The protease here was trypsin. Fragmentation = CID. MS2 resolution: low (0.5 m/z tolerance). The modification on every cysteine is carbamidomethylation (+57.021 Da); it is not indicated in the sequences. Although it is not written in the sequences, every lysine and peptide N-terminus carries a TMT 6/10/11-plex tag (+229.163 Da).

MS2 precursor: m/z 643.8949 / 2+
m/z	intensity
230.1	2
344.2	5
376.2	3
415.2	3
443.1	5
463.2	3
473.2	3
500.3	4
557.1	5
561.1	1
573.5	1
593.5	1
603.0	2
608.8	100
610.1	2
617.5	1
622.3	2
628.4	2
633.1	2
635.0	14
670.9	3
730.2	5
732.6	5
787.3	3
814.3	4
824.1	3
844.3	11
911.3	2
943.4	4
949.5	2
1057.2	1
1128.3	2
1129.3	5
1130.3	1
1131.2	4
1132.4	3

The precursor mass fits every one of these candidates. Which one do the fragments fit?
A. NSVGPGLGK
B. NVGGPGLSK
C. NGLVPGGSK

It is B, NVGGPGLSK.

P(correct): 0.99
Matched peaks:
635.0,parent-18^2
844.3,y7
443.1,b2
344.2,b1
557.1,b4
730.2,y5
943.4,y8
500.3,b3
463.2,y2
376.2,y1
787.3,y6
415.2,a2
824.1,b7